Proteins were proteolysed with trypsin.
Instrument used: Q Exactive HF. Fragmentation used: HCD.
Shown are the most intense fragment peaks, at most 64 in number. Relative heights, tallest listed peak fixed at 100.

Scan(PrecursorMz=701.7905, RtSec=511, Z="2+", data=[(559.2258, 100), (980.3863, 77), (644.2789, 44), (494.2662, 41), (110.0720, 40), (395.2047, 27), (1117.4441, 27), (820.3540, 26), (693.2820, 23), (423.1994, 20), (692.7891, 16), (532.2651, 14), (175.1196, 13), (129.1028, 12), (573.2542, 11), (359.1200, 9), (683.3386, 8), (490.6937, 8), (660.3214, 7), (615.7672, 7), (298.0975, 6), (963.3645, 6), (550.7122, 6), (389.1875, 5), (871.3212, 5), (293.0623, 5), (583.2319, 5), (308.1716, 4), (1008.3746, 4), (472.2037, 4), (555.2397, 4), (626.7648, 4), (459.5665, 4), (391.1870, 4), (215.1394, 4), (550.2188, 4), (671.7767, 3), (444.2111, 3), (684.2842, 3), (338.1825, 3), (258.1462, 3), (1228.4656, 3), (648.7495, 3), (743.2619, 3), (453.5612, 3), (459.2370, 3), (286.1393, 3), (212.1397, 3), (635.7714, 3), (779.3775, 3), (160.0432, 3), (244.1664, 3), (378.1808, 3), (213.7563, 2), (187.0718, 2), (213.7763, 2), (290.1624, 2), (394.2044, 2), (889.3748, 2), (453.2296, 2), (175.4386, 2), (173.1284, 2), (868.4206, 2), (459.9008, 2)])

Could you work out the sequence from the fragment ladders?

Taking the precursor at m/z 701.7905 with its charge of 2+, we get a neutral mass of 1401.566 Da.

y series, reading in from the C-terminus, initial value water plus a proton (19.018):
y1 175.1196: +156.1018 = R
y2 338.1825: +163.0629 = Y
y3 395.2047: +57.0222 = G
y4 532.2651: +137.0604 = H
y5 660.3214: +128.0563 = Q
y6 820.3540: +160.0326 = C(+57.02)
y7 980.3863: +160.0323 = C(+57.02)
y8 1117.4441: +137.0578 = H
The gap from the last y ion to the whole peptide (MH+) is 285.13, which corresponds to perhaps E + R, or V + W (order unknown)

With a proton (1.007) as the starting point, the b ladder from the N-terminus reads:
b(n) 286.1393: +285.1320 = perhaps E + R, or V + W (order unknown)
b(n) 423.1994: +137.0601 = H
b(n) 583.2319: +160.0325 = C(+57.02)
b(n) 743.2619: +160.0300 = C(+57.02)
b(n) 871.3212: +128.0593 = Q
b(n) 1008.3746: +137.0534 = H
b(n) 1228.4656: +220.0910 = perhaps G + Y (order unknown)
The last b ion falls 156.10 short of MH+ minus water, which corresponds to R

Partial sequence: [gap 285.1320]HC(cam)C(cam)QHGYR.

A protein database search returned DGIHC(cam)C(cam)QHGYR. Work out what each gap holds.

DGI accounts for the 285.1320 gap (calc. 285.132).
Its calculated mass is 1401.567 Da, and the precursor gives 1401.566.

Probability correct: 99%
Fragment ions: y8(2+) 559.23; y7 980.39; y10(2+) 644.28; immonium H 110.07; y3 395.20; y8 1117.44; y6 820.35; precursor-NH3(2+) 693.28; b4 423.20; precursor-H2O(2+) 692.79; y4 532.27; y1 175.12; y7(2+) 490.69; y5 660.32; y9(2+) 615.77; internal-HC(cam) 298.10; y7-NH3 963.36; y8-NH3(2+) 550.71; b7 871.32; b5 583.23; internal-GIH 308.17; b8 1008.37; a5 555.24; y2 338.18; a3 258.15; b10 1228.47; b6 743.26; b3 286.14; y10-NH3(2+) 635.77; y3-NH3 378.18